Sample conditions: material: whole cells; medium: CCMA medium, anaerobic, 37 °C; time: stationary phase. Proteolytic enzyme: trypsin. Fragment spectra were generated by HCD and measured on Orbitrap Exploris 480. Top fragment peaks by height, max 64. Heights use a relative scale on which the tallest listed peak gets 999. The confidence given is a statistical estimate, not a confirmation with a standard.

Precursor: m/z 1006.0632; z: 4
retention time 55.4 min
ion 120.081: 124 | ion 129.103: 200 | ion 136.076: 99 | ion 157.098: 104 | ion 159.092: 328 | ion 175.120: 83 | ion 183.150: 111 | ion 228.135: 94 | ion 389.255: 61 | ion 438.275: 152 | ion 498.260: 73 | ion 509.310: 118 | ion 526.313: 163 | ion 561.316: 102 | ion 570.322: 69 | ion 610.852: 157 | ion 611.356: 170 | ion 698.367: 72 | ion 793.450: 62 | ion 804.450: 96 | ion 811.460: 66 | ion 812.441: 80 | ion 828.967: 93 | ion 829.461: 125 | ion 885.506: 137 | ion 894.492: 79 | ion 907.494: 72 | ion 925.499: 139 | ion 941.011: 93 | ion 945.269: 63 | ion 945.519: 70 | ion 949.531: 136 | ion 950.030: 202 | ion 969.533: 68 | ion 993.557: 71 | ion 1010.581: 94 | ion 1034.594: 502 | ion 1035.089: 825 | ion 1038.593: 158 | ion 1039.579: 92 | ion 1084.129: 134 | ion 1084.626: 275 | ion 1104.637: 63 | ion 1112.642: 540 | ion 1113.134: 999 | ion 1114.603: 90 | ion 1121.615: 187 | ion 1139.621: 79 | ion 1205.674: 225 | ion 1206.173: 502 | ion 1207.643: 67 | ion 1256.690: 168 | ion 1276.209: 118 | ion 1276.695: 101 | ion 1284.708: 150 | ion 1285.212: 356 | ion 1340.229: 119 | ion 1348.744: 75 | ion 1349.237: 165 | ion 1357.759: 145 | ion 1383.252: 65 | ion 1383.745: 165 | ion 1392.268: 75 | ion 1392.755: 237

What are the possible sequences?
VGAPIATDSLLTVSGAGTWGVGLQLADISFIENLKHTLR
P(correct): 0.90
Other candidates: nothing close

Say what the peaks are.
120.081 immonium F, 129.103 a2, 157.098 b2, 159.092 immonium W, 175.120 y1, 228.135 b3, 389.255 y3, 438.275 b5, 498.260 int. PIATD, 509.310 b6, 526.313 y4, 793.450 y13^2+, 828.967 y14^2+, 829.461 y14^2+ isotope, 885.506 y15^2+, 907.494 b10-18, 925.499 b10, 941.011 y16-17^2+, 949.531 y16^2+, 950.030 y16^2+ isotope, 993.557 y8-17, 1010.581 y8, 1034.594 y18^2+, 1035.089 y18^2+ isotope, 1038.593 b11, 1084.129 y19^2+, 1084.626 y19^2+ isotope, 1112.642 y20^2+, 1113.134 y20^2+ isotope, 1121.615 b12-18, 1139.621 b12, 1205.674 y21^2+, 1206.173 y21^2+ isotope, 1276.209 y23-17^2+, 1284.708 y23^2+, 1285.212 y23^2+ isotope, 1340.229 y25-17^2+, 1348.744 y25^2+, 1349.237 y25^2+ isotope, 1357.759 y11, 1383.252 y26-18^2+, 1383.745 y26-17^2+, 1392.268 y26^2+

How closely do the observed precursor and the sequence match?
The mass error is +13.7 ppm, as the calculated m/z is 1006.0494.

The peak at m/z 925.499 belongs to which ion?
At m/z 925.499: b10, corresponding to the first 10 residues (VGAPIATDSL), charge 1+.